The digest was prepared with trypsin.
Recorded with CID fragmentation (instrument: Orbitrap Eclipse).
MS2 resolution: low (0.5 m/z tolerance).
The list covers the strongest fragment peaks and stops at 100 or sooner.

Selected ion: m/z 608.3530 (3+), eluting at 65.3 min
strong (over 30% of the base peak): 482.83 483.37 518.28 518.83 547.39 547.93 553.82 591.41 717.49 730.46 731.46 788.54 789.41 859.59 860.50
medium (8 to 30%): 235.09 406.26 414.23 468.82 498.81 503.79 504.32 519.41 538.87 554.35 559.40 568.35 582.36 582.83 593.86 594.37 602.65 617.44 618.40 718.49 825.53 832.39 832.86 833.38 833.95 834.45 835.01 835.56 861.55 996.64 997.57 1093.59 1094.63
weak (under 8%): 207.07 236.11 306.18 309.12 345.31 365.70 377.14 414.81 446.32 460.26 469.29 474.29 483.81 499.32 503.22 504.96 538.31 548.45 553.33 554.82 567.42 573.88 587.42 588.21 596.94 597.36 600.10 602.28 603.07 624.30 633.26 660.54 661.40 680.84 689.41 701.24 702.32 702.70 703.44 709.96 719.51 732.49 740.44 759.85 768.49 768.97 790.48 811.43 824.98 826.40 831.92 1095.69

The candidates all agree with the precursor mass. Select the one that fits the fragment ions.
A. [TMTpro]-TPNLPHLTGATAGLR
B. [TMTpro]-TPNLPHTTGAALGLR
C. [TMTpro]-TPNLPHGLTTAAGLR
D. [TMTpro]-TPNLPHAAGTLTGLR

Option D.

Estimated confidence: almost certain
Ions assigned: 345.31 y3; 406.26 b1; 446.32 y4; 482.83 b6²⁺; 498.81 y10²⁺; 518.28 b7²⁺; 547.39 y11²⁺; 553.82 b8²⁺; 559.40 y5; 582.36 b9²⁺; 602.65 precursor-H2O³⁺; 617.44 b3; 618.40 b3 13C; 660.54 y6; 717.49 y7; 718.49 y7 13C; 730.46 b4; 731.46 b4 13C; 768.49 b13²⁺; 788.54 y8; 859.59 y9; 996.64 y10; 1093.59 y11